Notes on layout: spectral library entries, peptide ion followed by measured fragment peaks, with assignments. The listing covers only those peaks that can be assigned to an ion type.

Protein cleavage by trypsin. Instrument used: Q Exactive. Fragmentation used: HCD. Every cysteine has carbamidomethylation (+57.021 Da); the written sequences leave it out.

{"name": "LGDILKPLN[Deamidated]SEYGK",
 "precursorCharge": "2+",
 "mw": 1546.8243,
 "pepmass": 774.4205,
 "peaks": [[129.102, 54, "y1-H2O"], [130.086, 11, "y1-NH3"], [136.076, 23, "imm Y"], [147.112, 17, "y1"], [171.113, 6, "b2"], [186.123, 8, "y2-H2O"], [199.182, 6, "internal IL-CO"], [204.134, 33, "y2"], [227.175, 10, "internal IL"], [242.186, 20, "internal LK"], [258.146, 5, "a3"], [286.139, 78, "b3"], [367.197, 23, "y3"], [371.229, 48, "a4"], [399.223, 63, "b4"], [484.312, 26, "a5"], [496.242, 5, "y4"], [512.307, 27, "b5"], [583.272, 33, "y5"], [640.408, 7, "b6"], [698.298, 22, "y6"], [811.395, 6, "y7"], [890.434, 7, "y8-H2O"], [908.436, 100, "y8"], [965.569, 9, "b9"], [1035.561, 6, "b10-NH3"], [1036.528, 28, "y9"], [1149.611, 16, "y10"], [1181.650, 6, "b11"], [1344.708, 5, "b12"]]}
Chance of being right: 0.99

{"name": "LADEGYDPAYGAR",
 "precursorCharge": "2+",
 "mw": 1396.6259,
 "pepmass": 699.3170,
 "peaks": [[136.076, 14, "imm Y"], [157.134, 24, "a2"], [175.119, 8, "y1"], [185.129, 20, "b2"], [187.072, 6, "internal AD"], [217.082, 9, "internal DE-CO"], [245.076, 17, "internal DE"], [300.155, 22, "b3"], [302.098, 13, "internal DEG"], [303.176, 11, "y3"], [316.114, 3, "internal ADE"], [401.201, 4, "a4"], [429.198, 2, "b4"], [465.160, 3, "internal DEGY"], [466.240, 6, "y4"], [634.331, 100, "y6"], [749.357, 24, "y7"], [912.421, 11, "y8"], [969.443, 28, "y9"], [1098.484, 7, "y10"], [1213.513, 10, "y11"], [1284.542, 3, "y12"]]}
Chance of being right: 0.99